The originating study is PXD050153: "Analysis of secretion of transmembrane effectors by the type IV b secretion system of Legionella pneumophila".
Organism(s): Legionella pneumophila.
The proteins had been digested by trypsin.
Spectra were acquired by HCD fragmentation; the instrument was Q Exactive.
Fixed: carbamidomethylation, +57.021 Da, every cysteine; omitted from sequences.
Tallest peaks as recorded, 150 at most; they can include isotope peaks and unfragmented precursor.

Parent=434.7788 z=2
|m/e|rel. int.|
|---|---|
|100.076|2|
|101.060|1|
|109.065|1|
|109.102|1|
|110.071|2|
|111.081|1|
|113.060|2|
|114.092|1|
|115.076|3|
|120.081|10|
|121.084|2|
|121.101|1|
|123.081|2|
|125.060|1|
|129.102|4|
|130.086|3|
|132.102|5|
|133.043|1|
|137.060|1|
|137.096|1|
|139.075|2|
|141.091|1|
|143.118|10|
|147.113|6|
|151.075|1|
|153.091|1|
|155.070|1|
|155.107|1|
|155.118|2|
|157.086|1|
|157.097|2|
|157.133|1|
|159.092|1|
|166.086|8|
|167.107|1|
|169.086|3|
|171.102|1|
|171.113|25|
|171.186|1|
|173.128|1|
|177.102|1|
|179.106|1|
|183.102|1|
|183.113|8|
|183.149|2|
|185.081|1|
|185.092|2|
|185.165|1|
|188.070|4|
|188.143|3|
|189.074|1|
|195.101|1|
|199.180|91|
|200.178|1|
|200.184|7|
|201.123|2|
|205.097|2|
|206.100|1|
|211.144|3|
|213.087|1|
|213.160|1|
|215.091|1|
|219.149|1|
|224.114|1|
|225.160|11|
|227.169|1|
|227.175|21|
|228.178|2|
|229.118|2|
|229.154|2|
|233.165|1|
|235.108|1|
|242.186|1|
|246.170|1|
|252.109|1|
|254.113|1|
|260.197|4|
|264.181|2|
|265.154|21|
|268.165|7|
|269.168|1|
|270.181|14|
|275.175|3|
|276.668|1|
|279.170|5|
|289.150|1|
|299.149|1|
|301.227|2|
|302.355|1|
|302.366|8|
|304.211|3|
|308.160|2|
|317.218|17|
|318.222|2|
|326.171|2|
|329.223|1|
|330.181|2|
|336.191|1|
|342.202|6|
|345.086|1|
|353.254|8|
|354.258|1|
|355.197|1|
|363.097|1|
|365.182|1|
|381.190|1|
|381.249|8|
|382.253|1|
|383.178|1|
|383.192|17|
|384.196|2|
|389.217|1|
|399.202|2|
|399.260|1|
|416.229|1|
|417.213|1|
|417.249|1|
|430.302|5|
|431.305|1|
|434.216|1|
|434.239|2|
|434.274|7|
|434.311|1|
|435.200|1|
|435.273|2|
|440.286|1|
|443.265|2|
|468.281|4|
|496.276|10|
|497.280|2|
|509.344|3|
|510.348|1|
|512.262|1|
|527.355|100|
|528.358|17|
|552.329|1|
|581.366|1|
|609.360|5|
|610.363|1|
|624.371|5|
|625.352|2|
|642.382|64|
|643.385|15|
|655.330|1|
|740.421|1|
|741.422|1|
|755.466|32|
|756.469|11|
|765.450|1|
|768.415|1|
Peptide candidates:
#1 LLDPLGIK, probability 0.99
Modifications: none | Calculated monoisotopic mass: 867.5430 Da | Error: +0.1 ppm | Explained intensity: 68% | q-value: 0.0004 | Observed mass: 867.543 Da | Residues the ladder does not order: none
Marked peaks:
147.113 y(1)
260.197 y(2)
317.218 y(3)
430.302 y(4)
527.355 y(5)
264.181 y(5)²⁺
642.382 y(6)
755.466 y(7)
227.175 b(2)
342.202 b(3)
609.360 b(6)
129.102 y(1)-H2O
130.086 y(1)-NH3
242.186 y(2)-H2O
624.371 y(6)-H2O
625.352 y(6)-NH3
199.180 a(2)
581.366 a(6)
143.118 internal-LG-CO
171.113 internal-LG
183.149 internal-PL-CO
185.092 internal-DP-CO
201.123 internal-LD-CO
211.144 internal-PL
213.087 internal-DP
229.118 internal-LD
268.165 internal-PLG
326.171 internal-LDP
381.249 internal-PLGI
383.192 internal-DPLG
200.184 a(2) M+1
228.178 b(2) M+1
269.168 internal-PLG M+1
318.222 y(3) M+1
382.253 internal-PLGI M+1
384.196 internal-DPLG M+1
431.305 y(4) M+1
528.358 y(5) M+1
610.363 b(6) M+1
643.385 y(6) M+1
756.469 y(7) M+1